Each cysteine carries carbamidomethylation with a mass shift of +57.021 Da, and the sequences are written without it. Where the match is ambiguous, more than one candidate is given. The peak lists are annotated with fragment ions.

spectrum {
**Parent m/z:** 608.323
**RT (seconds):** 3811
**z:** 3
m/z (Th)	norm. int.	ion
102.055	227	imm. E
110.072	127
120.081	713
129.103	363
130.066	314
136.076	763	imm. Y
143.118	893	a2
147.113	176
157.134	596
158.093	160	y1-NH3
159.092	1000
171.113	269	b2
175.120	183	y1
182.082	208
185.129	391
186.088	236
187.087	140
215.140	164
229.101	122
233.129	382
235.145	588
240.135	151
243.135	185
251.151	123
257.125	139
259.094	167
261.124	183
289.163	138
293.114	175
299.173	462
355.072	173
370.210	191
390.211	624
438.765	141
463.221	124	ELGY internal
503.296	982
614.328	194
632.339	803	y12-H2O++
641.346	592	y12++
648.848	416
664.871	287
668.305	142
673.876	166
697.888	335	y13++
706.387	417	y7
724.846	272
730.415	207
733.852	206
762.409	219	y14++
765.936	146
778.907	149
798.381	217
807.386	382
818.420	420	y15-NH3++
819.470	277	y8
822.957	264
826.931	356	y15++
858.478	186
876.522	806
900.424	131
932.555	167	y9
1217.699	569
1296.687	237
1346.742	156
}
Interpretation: GLEELGYEIISTGGTKR
Reliability: 99%
Modifications: none; Elemental formula: C79H131N21O28; Monoisotopic mass: 1821.9472 Da

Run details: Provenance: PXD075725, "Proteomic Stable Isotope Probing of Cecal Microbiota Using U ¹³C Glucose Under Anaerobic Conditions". Conditions of this sample: organism: mouse cecal microbiota; treatment: 100% U-13C glucose labelling; medium: deoxygenated M9 medium with 0.3 g/L sodium thioglycolate; setting: anaerobic incubation. Peptides were produced with trypsin as the protease. The peptide ions were fragmented by HCD; the mass spectrometer was Orbitrap Fusion Lumos.